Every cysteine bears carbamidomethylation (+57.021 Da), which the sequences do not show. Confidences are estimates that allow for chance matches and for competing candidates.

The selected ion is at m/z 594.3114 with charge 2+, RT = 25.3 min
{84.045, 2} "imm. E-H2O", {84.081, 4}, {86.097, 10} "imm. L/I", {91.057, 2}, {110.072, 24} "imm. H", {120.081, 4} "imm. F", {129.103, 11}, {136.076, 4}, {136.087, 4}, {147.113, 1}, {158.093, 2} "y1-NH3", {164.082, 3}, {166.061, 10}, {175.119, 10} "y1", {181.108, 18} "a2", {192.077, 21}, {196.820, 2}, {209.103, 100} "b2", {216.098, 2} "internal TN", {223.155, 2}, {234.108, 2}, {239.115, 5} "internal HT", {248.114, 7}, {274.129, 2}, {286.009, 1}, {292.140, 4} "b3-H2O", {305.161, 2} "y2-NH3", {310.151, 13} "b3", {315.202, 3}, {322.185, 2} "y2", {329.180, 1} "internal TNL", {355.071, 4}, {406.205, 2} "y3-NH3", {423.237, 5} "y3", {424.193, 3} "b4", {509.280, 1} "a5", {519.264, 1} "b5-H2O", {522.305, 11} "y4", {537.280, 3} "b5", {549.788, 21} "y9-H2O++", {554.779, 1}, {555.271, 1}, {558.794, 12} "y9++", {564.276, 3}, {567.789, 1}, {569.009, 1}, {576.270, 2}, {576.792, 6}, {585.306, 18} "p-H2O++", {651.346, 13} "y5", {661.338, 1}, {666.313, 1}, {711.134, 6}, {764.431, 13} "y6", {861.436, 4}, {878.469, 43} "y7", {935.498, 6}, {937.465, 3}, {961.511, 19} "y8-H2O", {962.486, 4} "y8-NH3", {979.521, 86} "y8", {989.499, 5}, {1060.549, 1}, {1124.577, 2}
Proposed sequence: AHTNLEVTFR, probability 0.99
PTMs: none | Formula: C52H82N16O16 | Monoisotopic mass: 1186.6095 Da | Cleavages seen: 9 of 9 | Neutral mass: 1186.608 Da

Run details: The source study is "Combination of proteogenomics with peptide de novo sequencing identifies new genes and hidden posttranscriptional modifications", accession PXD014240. In terms of species, the sample is from Sordaria macrospora. Experimental condition: strain: R19027 (wild type); genotype: wild type; genome: PRJNA391581; material: mycelium; time: 7 days; medium: BMM liquid medium; method: trypsin digestion, pH 8. Protein digestion was performed with trypsin.